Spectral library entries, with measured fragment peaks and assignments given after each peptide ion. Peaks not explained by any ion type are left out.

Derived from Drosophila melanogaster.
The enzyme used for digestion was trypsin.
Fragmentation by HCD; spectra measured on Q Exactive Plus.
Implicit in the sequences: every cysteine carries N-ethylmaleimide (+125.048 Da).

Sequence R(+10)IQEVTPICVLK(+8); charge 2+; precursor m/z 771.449
137.12 958 y1-H2O
155.13 999 y1
268.21 836 y2
408.73 185 b7-H2O^2+
588.31 236 b9^2+
737.42 453 b6
762.44 271 prec-H2O^2+
947.56 460 b8
1175.62 382 b9
1246.69 240 a10
1274.68 552 b10
1387.77 331 b11
Probability: 0.99

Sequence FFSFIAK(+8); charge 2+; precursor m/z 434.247
86.10 225 imm. L/I
120.08 999 imm. F
137.12 42 y1-H2O
155.13 52 y1
185.13 14 internal IA
207.11 16 internal FS-CO
208.15 16 y2-H2O
226.16 107 y2
235.11 52 internal FS
267.15 311 a2
295.14 49 b2
339.25 42 y3
348.19 59 internal SFI
364.17 26 b3-H2O
382.18 26 b3
419.23 17 internal SFIA
425.24 10 prec-H2O^2+
486.32 24 y4
573.35 254 y5
702.41 15 y6-H2O
720.42 93 y6
Probability: 0.99